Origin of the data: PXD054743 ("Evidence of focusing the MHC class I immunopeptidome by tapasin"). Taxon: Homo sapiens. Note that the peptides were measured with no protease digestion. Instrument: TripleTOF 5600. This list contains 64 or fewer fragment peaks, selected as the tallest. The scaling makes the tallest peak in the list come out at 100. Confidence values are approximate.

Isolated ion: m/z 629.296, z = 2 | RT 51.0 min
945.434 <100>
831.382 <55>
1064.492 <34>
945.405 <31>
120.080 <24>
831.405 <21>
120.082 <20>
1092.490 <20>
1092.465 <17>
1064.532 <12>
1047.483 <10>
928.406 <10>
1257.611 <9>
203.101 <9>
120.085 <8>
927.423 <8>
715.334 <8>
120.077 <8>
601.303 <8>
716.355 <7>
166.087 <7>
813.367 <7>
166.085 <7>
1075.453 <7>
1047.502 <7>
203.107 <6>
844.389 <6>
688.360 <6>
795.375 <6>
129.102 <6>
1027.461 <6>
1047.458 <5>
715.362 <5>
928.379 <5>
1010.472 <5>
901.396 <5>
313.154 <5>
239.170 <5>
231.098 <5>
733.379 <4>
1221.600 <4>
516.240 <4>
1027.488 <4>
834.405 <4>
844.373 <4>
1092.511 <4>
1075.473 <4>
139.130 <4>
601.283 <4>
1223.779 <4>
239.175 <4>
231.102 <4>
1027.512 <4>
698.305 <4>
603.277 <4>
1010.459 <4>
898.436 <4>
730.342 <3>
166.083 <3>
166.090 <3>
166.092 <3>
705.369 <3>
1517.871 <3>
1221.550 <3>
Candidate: TEERSLDNFF
Certainty: 0.99
Not ruled out: n/a
Formula: C55H80N14O20 | Calculated monoisotopic mass: 1256.5673 Da | Share of listed intensity explained: 51% | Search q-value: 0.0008 | Species: Homo sapiens | Observed mass: 1256.577 Da | Order taken from the database: T1-E2
Matched peaks: 120.080 [imm F] | 166.087 [y(1)] | 203.101 [a(2)] | 231.098 [b(2)] | 313.154 [y(2)] | 516.240 [b(4)] | 603.277 [b(5)] | 688.360 [a(6)] | 716.355 [b(6)] | 813.367 [b(7)-H2O] | 831.382 [b(7)] | 898.436 [y(7)] | 927.423 [b(8)-H2O] | 928.406 [b(8)-NH3] | 945.434 [b(8)] | 1010.459 [y(8)-NH3] | 1027.488 [y(8)] | 1064.492 [a(9)] | 1075.473 [b(9)-NH3] | 1092.490 [b(9)]